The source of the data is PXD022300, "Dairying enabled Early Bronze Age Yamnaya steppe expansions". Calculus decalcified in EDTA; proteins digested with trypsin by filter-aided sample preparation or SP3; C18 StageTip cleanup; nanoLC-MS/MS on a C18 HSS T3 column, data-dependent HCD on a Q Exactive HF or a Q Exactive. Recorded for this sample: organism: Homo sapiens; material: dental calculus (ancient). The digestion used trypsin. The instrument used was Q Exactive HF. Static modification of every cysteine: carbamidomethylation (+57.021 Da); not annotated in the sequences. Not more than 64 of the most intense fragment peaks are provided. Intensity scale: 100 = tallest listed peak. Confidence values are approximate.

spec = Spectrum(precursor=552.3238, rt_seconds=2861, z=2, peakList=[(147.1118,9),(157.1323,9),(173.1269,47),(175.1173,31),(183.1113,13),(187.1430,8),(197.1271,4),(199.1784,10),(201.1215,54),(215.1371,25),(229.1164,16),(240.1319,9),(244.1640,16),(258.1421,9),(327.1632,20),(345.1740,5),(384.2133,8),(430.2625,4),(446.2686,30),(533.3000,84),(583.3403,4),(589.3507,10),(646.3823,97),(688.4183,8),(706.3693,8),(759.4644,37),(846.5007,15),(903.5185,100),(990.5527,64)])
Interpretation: LSGSLLSGITR [firm, 99%]
Modified residues: none; Chemical formula: C47H86N14O16; Calculated mass: 1102.6346 Da; Cleavages seen: 8 of 10; Precursor neutral mass: 1102.633 Da; Residues whose order the peaks leave open: G8-T10
Fragment assignments: 175.12 y1 | 446.27 y4 | 533.30 y5 | 646.38 y6 | 759.46 y7 | 846.50 y8 | 903.52 y9 | 990.55 y10 | 201.12 b2 | 258.14 b3 | 345.17 b4 | 183.11 b2-H2O | 240.13 b3-H2O | 327.16 b4-H2O | 173.13 a2 | 187.14 internal-IT-CO | 197.13 internal-IT-H2O | 215.14 internal-IT